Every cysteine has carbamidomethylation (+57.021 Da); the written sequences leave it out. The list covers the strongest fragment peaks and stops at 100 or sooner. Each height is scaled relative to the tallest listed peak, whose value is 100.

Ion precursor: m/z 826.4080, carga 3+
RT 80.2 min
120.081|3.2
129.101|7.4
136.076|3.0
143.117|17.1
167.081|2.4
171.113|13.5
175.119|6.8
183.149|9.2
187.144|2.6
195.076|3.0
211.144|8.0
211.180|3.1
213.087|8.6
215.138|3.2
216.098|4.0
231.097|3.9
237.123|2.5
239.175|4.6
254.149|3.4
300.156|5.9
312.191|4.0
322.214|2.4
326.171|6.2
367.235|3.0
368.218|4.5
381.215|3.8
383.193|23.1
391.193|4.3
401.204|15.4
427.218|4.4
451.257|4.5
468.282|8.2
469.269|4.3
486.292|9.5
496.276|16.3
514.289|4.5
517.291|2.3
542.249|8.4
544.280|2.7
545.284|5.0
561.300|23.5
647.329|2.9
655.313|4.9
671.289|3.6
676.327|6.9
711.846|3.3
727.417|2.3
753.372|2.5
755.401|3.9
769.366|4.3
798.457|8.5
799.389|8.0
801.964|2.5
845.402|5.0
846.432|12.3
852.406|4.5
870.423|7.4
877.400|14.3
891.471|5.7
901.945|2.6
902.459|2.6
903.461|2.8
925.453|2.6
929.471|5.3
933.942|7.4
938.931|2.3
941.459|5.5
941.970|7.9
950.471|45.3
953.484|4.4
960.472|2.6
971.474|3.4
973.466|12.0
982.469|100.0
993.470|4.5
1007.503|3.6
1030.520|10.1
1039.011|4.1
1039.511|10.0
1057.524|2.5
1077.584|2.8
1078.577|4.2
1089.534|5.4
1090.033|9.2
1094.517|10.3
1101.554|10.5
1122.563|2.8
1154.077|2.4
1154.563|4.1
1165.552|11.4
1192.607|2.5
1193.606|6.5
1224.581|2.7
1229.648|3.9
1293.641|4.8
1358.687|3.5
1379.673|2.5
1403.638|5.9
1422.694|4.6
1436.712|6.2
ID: GLETLPLTDDEKATM[+15.9949]GLDGLSER 99%
Modified residues: oxidation on M15
Monoisotopic mass: 2476.2003 Da
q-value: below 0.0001
Taxon: Toxoplasma gondii
What each peak is: y1 +R = 175.119, y3 +SE = 391.193, y5 +GL = 561.300, y6 +D = 676.327, y8 +GL = 846.432, y9 +M[+15.9949] = 993.470, y10 +T = 1094.517, y11 +A = 1165.552, y12 +K = 1293.641, y12^2 = 647.329, y13 +E = 1422.694, y13^2 = 711.846, y14^2 +D = 769.366, y16^2 +TD = 877.400, y17^2 +L = 933.942, y18^2 +P = 982.469, y19^2 +L = 1039.011, y20^2 +T = 1089.534, b2 +GL = 171.113, b3 +E = 300.156, b4 +T = 401.204, b5 +L = 514.289, y9-CH4SO = 929.471, y10-CH4SO = 1030.520, y11-CH4SO = 1101.554, y12-CH4SO = 1229.648, y13-CH4SO = 1358.687, y16-CH4SO^2 = 845.402, y17-CH4SO^2 = 901.945, y18-CH4SO^2 = 950.471, y18-H2O^2 = 973.466, b4-H2O = 383.193, b5-H2O = 496.276, a2 = 143.117, a5 = 486.292, int(LP-CO) = 183.149, int(TL-CO) = 187.144, int(LP) = 211.144, int(ET-H2O) = 213.087, int(TL) = 215.138, int(ET) = 231.097, int(TLP) = 312.191, int(PLTD) = 427.218, int(PLTDD) = 542.249, int(PLTDDE) = 671.289, y19^2 13C = 1039.511, y20^2 13C = 1090.033

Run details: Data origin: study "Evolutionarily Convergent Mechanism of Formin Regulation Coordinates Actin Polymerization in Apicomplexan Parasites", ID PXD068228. The biological source of the sample is Toxoplasma gondii ME49. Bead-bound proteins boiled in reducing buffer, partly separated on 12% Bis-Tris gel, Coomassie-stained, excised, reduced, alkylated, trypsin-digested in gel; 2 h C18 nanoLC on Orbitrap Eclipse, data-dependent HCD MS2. Cleaved with trypsin. What were the spectra measured on? Orbitrap Eclipse.